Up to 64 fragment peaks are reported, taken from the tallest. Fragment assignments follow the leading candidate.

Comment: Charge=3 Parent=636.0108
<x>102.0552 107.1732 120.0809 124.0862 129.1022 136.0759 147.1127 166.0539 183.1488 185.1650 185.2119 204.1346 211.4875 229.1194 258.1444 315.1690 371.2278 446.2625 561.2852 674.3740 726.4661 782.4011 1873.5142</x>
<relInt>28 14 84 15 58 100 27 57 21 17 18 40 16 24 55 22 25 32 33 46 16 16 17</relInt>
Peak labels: y1 +K = 147.1127; y2 +G = 204.1346; y4 +LE = 446.2625; y5 +D = 561.2852; y6 +I = 674.3740; b3 +SGL = 258.1444; b4 +L = 371.2278; y1-H2O = 129.1022; y3-H2O = 315.1690; ID internal = 229.1194; imm. E = 102.0552; imm. F = 120.0809
Proposed peptides:
- SGLLFANTSELVIDLEGK (0.90)
Modifications: none | Formula: C85H140N20O29 | Precursor error: +0.6 ppm | Intensity explained: 61% | Taxon: Bacillus subtilis | Precursor neutral mass: 1905.011 Da | Residues the ladder does not order: S1-L3, F5-V12, L15-E16

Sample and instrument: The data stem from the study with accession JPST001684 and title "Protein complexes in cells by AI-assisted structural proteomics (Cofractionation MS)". The biological source of the sample is Bacillus subtilis subsp. subtilis str. 168. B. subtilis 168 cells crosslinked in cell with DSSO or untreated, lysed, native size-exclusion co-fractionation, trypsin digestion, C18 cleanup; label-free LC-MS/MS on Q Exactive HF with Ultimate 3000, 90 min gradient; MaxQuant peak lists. Recorded for this sample: strain: 168. Protease for the digest: trypsin.